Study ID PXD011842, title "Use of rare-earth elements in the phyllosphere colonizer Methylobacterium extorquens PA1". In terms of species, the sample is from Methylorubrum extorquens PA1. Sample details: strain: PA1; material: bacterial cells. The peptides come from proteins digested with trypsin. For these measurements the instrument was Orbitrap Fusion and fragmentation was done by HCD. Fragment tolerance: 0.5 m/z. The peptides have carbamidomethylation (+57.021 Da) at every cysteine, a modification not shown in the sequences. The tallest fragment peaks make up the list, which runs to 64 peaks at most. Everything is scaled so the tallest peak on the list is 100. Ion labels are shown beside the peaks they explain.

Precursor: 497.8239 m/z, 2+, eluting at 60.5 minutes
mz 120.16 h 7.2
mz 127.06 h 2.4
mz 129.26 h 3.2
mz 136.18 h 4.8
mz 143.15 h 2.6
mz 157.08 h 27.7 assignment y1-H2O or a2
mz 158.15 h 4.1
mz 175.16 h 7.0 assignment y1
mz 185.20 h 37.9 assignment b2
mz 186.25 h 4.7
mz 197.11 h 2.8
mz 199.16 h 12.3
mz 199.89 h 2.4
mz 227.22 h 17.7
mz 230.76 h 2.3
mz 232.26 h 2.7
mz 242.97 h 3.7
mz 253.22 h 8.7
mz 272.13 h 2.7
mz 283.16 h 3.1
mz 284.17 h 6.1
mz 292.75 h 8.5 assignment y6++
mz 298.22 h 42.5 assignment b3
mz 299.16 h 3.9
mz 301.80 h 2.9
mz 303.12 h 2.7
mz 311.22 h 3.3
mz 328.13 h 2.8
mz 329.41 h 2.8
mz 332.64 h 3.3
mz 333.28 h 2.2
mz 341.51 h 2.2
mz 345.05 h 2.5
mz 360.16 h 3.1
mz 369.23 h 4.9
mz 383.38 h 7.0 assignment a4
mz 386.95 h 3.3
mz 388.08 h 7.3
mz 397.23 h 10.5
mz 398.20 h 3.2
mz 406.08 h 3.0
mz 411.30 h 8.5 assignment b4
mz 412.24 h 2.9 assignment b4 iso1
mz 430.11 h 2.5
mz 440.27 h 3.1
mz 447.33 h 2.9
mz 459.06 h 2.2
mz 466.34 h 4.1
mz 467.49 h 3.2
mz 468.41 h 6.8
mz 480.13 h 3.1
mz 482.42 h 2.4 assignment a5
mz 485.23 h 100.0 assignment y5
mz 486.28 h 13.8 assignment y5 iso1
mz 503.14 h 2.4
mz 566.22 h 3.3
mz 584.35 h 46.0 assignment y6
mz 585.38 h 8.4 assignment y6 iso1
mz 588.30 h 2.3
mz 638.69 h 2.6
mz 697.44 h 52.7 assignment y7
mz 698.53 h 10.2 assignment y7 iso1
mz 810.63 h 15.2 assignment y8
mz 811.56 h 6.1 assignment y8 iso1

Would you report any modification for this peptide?
No modification to report.

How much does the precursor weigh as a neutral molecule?
It comes to 993.633 Da, via (m/z − 1.00728) × 2.

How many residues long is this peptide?
10 residues.

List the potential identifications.
ALLIVPGGVR
Estimated probability: 99%

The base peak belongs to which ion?
The signal at m/z 485.23 is annotated y5: the last 5 residues (PGGVR), charge 1+.